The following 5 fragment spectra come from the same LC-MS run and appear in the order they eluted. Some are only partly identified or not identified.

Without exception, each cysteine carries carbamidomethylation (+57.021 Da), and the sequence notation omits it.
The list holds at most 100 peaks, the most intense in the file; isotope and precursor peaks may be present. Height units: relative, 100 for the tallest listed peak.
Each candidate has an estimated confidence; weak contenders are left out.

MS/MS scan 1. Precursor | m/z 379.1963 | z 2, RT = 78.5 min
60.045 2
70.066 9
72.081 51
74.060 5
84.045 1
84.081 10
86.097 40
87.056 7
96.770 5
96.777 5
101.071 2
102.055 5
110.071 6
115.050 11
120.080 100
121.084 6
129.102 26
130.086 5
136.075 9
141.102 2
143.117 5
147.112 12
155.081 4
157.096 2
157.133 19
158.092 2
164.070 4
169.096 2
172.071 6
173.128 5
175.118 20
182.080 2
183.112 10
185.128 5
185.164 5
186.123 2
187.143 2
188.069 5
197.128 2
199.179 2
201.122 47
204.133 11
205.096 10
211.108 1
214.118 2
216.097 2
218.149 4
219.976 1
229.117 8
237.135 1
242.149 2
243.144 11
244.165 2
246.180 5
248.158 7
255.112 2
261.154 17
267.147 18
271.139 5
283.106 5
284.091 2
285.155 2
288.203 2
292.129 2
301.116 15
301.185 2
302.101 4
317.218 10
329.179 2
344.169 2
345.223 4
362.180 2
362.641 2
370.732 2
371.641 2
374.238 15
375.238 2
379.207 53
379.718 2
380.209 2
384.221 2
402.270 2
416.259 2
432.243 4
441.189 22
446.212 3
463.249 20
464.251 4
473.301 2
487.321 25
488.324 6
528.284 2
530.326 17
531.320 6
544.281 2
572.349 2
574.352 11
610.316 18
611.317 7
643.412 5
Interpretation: none found
Seems to contain ions of: GGGVILGGK (2+, m/z 379.23): b2 115.050, y1 147.112, b3 172.071, y2 204.133, y3 261.154, b4 271.139, y4 374.238, y5 487.321, y7 643.412

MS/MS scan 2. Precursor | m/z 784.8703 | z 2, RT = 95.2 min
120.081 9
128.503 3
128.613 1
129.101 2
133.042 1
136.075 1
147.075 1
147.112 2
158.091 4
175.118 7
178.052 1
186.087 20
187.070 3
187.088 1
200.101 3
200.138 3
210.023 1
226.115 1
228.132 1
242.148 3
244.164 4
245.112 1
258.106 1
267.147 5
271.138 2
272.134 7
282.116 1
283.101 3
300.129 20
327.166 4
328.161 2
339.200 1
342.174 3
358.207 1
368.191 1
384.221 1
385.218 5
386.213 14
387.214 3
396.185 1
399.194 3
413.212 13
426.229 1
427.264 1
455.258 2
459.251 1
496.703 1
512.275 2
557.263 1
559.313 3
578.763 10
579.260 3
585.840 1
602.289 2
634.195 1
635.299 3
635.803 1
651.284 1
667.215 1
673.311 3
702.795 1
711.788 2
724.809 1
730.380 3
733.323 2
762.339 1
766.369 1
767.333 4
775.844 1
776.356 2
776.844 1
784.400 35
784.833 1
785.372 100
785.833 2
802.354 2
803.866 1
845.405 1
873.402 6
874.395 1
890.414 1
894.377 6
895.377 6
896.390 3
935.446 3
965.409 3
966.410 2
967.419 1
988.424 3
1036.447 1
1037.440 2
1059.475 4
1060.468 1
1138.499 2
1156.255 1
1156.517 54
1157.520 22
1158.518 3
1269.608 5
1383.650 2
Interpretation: unidentified

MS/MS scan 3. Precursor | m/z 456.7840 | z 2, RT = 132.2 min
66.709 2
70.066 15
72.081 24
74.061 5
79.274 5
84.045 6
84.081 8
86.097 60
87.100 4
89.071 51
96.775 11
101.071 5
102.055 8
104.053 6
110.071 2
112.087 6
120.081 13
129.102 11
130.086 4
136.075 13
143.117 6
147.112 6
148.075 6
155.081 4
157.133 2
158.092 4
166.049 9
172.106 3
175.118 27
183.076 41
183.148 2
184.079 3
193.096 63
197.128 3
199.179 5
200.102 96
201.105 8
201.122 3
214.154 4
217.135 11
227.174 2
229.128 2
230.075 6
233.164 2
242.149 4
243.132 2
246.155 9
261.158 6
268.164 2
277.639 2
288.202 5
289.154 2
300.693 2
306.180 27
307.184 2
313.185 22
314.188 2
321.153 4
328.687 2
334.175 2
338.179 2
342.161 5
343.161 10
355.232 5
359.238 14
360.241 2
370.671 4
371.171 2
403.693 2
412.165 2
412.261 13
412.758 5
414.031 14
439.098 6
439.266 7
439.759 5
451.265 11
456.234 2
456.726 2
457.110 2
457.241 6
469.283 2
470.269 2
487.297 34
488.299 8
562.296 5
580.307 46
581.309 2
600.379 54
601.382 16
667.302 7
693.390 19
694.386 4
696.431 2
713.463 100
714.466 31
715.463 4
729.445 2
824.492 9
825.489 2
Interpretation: unidentified

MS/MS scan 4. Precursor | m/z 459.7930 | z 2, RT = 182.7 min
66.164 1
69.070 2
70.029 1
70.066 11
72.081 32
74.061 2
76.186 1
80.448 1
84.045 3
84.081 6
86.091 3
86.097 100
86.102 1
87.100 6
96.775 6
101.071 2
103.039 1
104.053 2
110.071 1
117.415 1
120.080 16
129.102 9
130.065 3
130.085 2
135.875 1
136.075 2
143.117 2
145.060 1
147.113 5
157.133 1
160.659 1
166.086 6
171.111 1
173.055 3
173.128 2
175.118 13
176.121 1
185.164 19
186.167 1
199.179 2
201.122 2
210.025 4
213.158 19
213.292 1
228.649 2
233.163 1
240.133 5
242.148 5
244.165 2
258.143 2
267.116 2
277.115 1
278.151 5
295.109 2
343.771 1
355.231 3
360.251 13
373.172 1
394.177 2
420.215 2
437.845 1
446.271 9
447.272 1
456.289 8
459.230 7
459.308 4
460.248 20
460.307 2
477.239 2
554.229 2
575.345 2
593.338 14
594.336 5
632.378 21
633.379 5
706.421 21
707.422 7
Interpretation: VLLFASLR, tentative, 50%; alternatively none of these, tentative, 50%
Ion assignments:
- 72.081: V immonium
- 86.097: L/I immonium
- 87.100: L/I immonium M+1
- 120.080: F immonium
- 173.128: int SL-28
- 175.118: y1
- 176.121: y1 M+1
- 185.164: a2
- 186.167: a2 M+1
- 201.122: int SL
- 213.158: b2
- 446.271: y4
- 447.272: y4 M+1
- 593.338: y5
- 594.336: y5 M+1
- 706.421: y6
- 707.422: y6 M+1

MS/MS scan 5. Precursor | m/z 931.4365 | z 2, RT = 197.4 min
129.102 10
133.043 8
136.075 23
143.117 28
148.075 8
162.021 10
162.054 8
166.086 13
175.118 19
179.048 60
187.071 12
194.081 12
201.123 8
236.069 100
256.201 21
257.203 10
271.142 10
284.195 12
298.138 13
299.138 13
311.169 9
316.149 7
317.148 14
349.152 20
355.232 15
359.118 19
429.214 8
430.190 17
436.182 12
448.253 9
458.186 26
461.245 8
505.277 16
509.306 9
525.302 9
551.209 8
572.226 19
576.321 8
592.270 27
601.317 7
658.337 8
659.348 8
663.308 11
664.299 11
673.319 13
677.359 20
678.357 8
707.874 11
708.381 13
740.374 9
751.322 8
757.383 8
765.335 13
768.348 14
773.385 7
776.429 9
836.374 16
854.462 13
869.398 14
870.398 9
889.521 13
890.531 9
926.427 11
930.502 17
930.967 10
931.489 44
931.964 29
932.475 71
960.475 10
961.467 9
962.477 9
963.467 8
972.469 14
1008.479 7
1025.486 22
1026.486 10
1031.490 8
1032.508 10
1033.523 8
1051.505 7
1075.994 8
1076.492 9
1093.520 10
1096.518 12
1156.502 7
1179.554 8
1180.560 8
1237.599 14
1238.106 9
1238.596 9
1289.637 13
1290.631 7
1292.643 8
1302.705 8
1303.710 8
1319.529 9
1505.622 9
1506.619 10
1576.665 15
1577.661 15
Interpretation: unidentified
Seems to contain ions of: DADGVNPVTGVATLDSLGC (2+, m/z 930.93): y1 179.048, b2 187.071, y2 236.069, y3 349.152, b4 359.118, b5 458.186, y5 551.209, y6 664.299, b8 768.348, b9 869.398, b10 926.427, b11 1025.486, y11 1093.520, y13 1289.637

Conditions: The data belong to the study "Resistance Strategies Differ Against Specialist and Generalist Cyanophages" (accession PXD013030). The sample: organism: Synechococcus; treatment: cyanophage infection. Cleaved with trypsin. Measured on Q Exactive (HCD).